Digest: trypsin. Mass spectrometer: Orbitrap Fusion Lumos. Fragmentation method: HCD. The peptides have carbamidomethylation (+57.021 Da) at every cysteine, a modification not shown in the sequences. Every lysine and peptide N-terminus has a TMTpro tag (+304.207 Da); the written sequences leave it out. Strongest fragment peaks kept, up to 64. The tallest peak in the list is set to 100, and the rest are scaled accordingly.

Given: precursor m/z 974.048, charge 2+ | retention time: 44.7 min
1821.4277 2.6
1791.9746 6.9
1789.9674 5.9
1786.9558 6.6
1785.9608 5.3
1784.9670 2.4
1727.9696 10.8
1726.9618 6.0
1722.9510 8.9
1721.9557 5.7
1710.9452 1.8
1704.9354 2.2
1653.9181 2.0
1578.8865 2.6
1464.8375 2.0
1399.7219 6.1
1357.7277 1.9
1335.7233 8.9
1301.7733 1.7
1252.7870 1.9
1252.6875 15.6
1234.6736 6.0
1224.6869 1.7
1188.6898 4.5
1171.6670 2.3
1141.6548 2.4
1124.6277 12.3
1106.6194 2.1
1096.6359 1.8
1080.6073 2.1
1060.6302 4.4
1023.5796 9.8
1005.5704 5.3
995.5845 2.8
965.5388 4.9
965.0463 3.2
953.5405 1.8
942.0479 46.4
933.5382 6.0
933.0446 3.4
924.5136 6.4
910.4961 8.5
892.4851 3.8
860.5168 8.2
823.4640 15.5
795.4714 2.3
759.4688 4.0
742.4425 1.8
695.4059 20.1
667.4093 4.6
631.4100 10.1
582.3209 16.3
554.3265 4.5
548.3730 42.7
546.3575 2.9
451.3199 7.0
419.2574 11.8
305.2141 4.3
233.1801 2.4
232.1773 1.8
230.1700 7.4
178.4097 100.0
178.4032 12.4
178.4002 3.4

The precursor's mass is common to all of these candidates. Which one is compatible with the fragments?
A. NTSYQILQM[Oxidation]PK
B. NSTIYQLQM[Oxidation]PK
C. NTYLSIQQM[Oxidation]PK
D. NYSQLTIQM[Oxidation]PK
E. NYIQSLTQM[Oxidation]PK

E
Ion matches (b and y): 8 for A, 8 for B, 8 for C, 10 for D and 12 for E.

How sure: firm
Annotated peaks:
y1	451.32
y2	548.37
y5	924.51
b1	419.26
b2	582.32
b3	695.41
b4	823.46
b5	910.50
b6	1023.58
b7	1124.63
b8	1252.69
b9	1399.72
y3-CH4SO	631.41
y4-CH4SO	759.47
y5-CH4SO	860.52
y7-CH4SO	1060.63
y8-CH4SO	1188.69
y9-CH4SO	1301.77
y10-CH4SO	1464.84
b5-H2O	892.49
b6-H2O	1005.57
b7-H2O	1106.62
b8-H2O	1234.67
b9-CH4SO	1335.72
a2	554.33
a3	667.41
a4	795.47
a6	995.58
a7	1096.64
a8	1224.69
prec-CH4SO 2+	942.05
prec-H2O 2+	965.05
prec-NH3 2+	965.54
whole tag	305.21